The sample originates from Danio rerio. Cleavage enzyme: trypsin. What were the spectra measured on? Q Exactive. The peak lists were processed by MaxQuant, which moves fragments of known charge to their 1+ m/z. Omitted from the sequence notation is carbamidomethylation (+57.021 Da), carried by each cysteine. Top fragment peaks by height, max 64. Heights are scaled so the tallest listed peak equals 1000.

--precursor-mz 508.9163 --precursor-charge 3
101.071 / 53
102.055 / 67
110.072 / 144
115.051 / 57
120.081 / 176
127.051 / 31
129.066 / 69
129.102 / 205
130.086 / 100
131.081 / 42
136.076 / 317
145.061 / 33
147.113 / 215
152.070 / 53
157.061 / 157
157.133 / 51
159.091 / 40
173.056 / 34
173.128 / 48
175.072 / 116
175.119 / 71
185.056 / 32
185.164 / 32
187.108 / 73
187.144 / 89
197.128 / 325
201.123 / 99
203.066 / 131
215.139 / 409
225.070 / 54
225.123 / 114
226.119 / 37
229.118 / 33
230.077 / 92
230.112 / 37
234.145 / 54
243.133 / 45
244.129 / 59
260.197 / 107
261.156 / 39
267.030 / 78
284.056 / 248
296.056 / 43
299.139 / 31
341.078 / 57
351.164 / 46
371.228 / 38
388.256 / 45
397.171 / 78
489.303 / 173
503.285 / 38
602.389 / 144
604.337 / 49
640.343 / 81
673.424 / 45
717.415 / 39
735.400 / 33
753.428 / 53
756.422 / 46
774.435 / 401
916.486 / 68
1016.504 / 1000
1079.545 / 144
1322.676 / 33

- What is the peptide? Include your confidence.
  SDSGVYYLHLENK
Probability: 99%
Lower-ranked matches: none close

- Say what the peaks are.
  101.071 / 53 [?]
102.055 / 67 [imm(E)]
110.072 / 144 [imm(H)]
115.051 / 57 [?]
120.081 / 176 [?]
127.051 / 31 [?]
129.066 / 69 [?]
129.102 / 205 [y1-H2O]
130.086 / 100 [y1-NH3]
131.081 / 42 [y2^2+]
136.076 / 317 [imm(Y)]
145.061 / 33 [?]
147.113 / 215 [y1]
152.070 / 53 [?]
157.061 / 157 [?]
157.133 / 51 [?]
159.091 / 40 [?]
173.056 / 34 [?]
173.128 / 48 [?]
175.072 / 116 [a2]
175.119 / 71 [?]
185.056 / 32 [b2-H2O]
185.164 / 32 [?]
187.108 / 73 [?]
187.144 / 89 [?]
197.128 / 325 [?]
201.123 / 99 [?]
203.066 / 131 [b2]
215.139 / 409 [?]
225.070 / 54 [?]
225.123 / 114 [?]
226.119 / 37 [?]
229.118 / 33 [?]
230.077 / 92 [?]
230.112 / 37 [?]
234.145 / 54 [?]
243.133 / 45 [?]
244.129 / 59 [y2-NH3]
260.197 / 107 [?]
261.156 / 39 [y2]
267.030 / 78 [?]
284.056 / 248 [?]
296.056 / 43 [?]
299.139 / 31 [?]
341.078 / 57 [?]
351.164 / 46 [?]
371.228 / 38 [?]
388.256 / 45 [?]
397.171 / 78 [?]
489.303 / 173 [?]
503.285 / 38 [y4]
602.389 / 144 [?]
604.337 / 49 [?]
640.343 / 81 [y5]
673.424 / 45 [?]
717.415 / 39 [?]
735.400 / 33 [?]
753.428 / 53 [y6]
756.422 / 46 [?]
774.435 / 401 [?]
916.486 / 68 [y7]
1016.504 / 1000 [?]
1079.545 / 144 [y8]
1322.676 / 33 [y11]

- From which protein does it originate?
  Titin isoform X1 (ttn.1, A0AC58GHJ4), residues 24541 to 24553.